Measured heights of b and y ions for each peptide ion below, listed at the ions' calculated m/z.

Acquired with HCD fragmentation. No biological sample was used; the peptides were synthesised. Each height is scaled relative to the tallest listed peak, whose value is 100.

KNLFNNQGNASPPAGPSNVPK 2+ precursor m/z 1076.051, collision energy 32
147.113 7% <y1>
243.145 3% <b2>
244.166 70% <y2>
343.234 7% <y3>
356.229 6% <b3>
457.277 4% <y4>
503.298 7% <b4>
617.341 5% <b5>
641.362 15% <y6>
698.383 22% <y7>
731.383 7% <b6>
769.420 5% <y8>
859.442 7% <b7>
866.473 14% <y9>
916.464 3% <b8>
954.472 6% <b19(2+)>
954.982 5% <y19(2+)>
963.526 100% <y10>
1030.506 6% <b9>
1050.558 19% <y11>
1101.544 11% <b10>
1121.595 7% <y12>
1188.576 37% <b11>
1235.638 4% <y13>
1285.628 4% <b12>
1292.659 12% <y14>
1420.718 3% <y15>
1453.718 7% <b14>
1510.740 4% <b15>
1534.761 3% <y16>
1648.804 4% <y17>
1795.872 2% <y18>
1907.936 3% <b19>
1908.956 5% <y19>

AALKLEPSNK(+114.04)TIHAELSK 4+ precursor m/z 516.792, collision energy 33
143.081 28% <b2>
147.113 22% <y1>
234.145 29% <y2>
256.166 5% <b3>
300.171 2% <y8(3+)>
313.697 4% <b6(2+)>
342.687 20% <y6(2+)>
347.229 19% <y3>
362.224 3% <b7(2+)>
384.261 6% <b4>
399.229 13% <y7(2+)>
418.898 2% <y10(3+)>
423.238 2% <b11(3+)>
449.753 10% <y8(2+)>
476.271 13% <y4>
480.260 35% <y12(3+)>
497.345 16% <b5>
547.309 35% <y5>
570.822 31% <y9(2+)>
603.667 27% <y15(3+)>
626.387 74% <b6>
627.844 33% <y10(2+)>
641.362 17% <y16(3+)>
665.041 13% <y17(3+)>
671.360 30% <y11(2+)>
684.367 42% <y6>
719.886 100% <y12(2+)>
784.407 10% <y13(2+)>
797.452 16% <y7>
810.472 5% <b8>
840.949 17% <y14(2+)>
859.465 2% <b15(2+)>
898.499 25% <y8>
904.997 7% <y15(2+)>
1140.637 3% <y9>

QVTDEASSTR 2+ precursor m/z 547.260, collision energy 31
175.119 4% <y1>
228.134 18% <b2>
276.167 4% <y2>
329.182 3% <b3>
363.199 10% <y3>
433.696 8% <y8(2+)>
450.231 36% <y4>
521.268 53% <y5>
650.310 37% <y6>
765.337 35% <y7>
866.385 100% <y8>
965.453 6% <y9>

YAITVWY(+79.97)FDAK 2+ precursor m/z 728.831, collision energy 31
147.113 6% <y1>
218.150 17% <y2>
235.108 73% <b2>
333.177 8% <y3>
348.192 10% <b3>
449.239 11% <b4>
455.181 4% <y6(2+)>
480.245 19% <y4>
504.715 6% <y7(2+)>
548.308 2% <b5>
723.275 34% <y5>
909.354 100% <y6>
1008.423 51% <y7>
1109.470 76% <y8>
1222.554 17% <y9>
1293.592 5% <y10>

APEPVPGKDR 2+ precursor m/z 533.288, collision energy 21
169.097 25% <b2>
175.119 17% <y1>
298.140 60% <b3>
384.722 38% <y7(2+)>
449.243 32% <y8(2+)>
494.261 31% <b5>
497.769 55% <y9(2+)>
572.315 45% <y5>
671.383 3% <y6>
768.436 100% <y7>
891.457 13% <b9>
897.479 19% <y8>

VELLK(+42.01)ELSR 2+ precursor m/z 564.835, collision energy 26
175.119 6% <y1>
229.118 89% <b2>
262.151 22% <y2>
337.695 5% <y5(2+)>
342.202 40% <b3>
375.235 11% <y3>
394.237 10% <y6(2+)>
450.779 63% <y7(2+)>
455.286 8% <b4>
504.278 36% <y4>
515.301 6% <y8(2+)>
625.392 6% <b5>
674.383 77% <y5>
754.435 4% <b6>
787.467 63% <y6>
867.519 4% <b7>
900.551 100% <y7>
1029.594 16% <y8>

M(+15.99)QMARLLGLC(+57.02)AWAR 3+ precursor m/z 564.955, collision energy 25
175.119 8% <y1>
246.156 4% <y2>
276.101 19% <b2>
317.644 5% <b5(2+)>
332.155 13% <y5(2+)>
374.186 15% <b6(2+)>
388.697 6% <y6(2+)>
407.142 6% <b3>
417.208 2% <y7(2+)>
430.728 10% <b7(2+)>
432.235 15% <y3>
459.238 15% <b8(2+)>
503.272 30% <y4>
515.780 7% <b9(2+)>
595.796 5% <b10(2+)>
608.343 8% <y10(2+)>
631.314 2% <b11(2+)>
634.280 2% <b5>
643.861 42% <y11(2+)>
663.303 43% <y5>
709.381 100% <y12(2+)>
747.364 8% <b6>
773.411 19% <y13(2+)>
776.387 6% <y6>
833.409 38% <y7>
860.448 5% <b7>
917.470 12% <b8>
946.493 4% <y8>
1030.554 6% <b9>

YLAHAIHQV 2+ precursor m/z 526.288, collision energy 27
246.145 27% <y2>
277.155 46% <b2>
348.192 10% <b3>
352.696 30% <y6(2+)>
383.204 29% <y3>
388.214 67% <y7(2+)>
403.719 15% <b7(2+)>
444.756 32% <y8(2+)>
467.748 100% <b8(2+)>
485.251 14% <b4>
496.288 13% <y4>
556.288 20% <b5>
567.325 30% <y5>
669.372 25% <b6>
704.384 35% <y6>
775.421 69% <y7>
806.431 49% <b7>
888.505 5% <y8>

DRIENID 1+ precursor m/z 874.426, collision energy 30
272.135 11% <b2>
514.262 23% <b4>
628.305 23% <b5>
741.389 51% <b6>
759.400 100% <y6>

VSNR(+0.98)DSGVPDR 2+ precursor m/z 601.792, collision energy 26
175.119 6% <y1>
187.108 7% <b2>
290.146 2% <y2>
301.151 3% <b3>
359.162 2% <b7(2+)>
387.199 100% <y3>
451.720 2% <y8(2+)>
458.236 5% <b4>
486.267 4% <y4>
508.741 15% <y9(2+)>
543.289 14% <y5>
552.257 8% <y10(2+)>
573.263 4% <b5>
630.321 20% <y6>
717.316 2% <b7>
745.348 37% <y7>
816.385 6% <b8>
902.433 5% <y8>
1016.476 3% <y9>
1103.508 2% <y10>

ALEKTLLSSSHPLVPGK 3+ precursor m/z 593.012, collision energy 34
147.113 29% <y1>
185.128 20% <b2>
204.134 16% <y2>
301.187 100% <y3>
305.700 5% <y6(2+)>
314.171 5% <b3>
374.229 4% <y7(2+)>
400.255 7% <y4>
442.266 4% <b4>
472.277 1% <b9(2+)>
504.777 6% <y10(2+)>
543.314 6% <b5>
561.319 8% <y11(2+)>
584.322 11% <b11(2+)>
610.392 30% <y6>
617.861 3% <y12(2+)>
632.848 3% <b12(2+)>
656.398 4% <b6>
668.385 4% <y13(2+)>
689.390 9% <b13(2+)>
732.433 5% <y14(2+)>
738.925 9% <b14(2+)>
747.451 2% <y7>
769.482 4% <b7>
796.954 2% <y15(2+)>
856.514 2% <b8>
943.546 2% <b9>
1008.547 7% <y10>
1030.578 5% <b10>
1121.631 4% <y11>
1167.637 4% <b11>

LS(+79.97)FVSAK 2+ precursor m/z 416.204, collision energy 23
147.113 16% <y1>
218.150 12% <y2>
276.163 2% <y5(2+)>
281.090 40% <b2>
305.182 58% <y3>
404.250 40% <y4>
428.158 3% <b3>
527.227 4% <b4>
551.319 93% <y5>
718.317 100% <y6>

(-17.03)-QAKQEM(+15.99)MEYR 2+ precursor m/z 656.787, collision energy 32
175.119 43% <y1>
183.076 4% <b2>
311.171 29% <b3>
338.182 100% <y2>
439.230 40% <b4>
467.225 32% <y3>
565.752 38% <y8(2+)>
568.273 18% <b5>
598.265 46% <y4>
601.271 4% <y9(2+)>
715.308 6% <b6>
745.301 34% <y5>
846.348 3% <b7>
874.343 62% <y6>
975.391 9% <b8>
1002.402 40% <y7>
1138.454 3% <b9>

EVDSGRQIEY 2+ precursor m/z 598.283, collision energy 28
182.081 55% <y1>
229.118 16% <b2>
311.124 7% <y2>
344.145 2% <b3>
386.683 3% <b7(2+)>
443.225 2% <b8(2+)>
507.746 6% <b9(2+)>
644.300 3% <b6>
708.367 4% <y5>
765.389 18% <y6>
772.358 13% <b7>
852.421 31% <y7>
885.442 31% <b8>
967.448 100% <y8>
1014.485 29% <b9>
1066.516 3% <y9>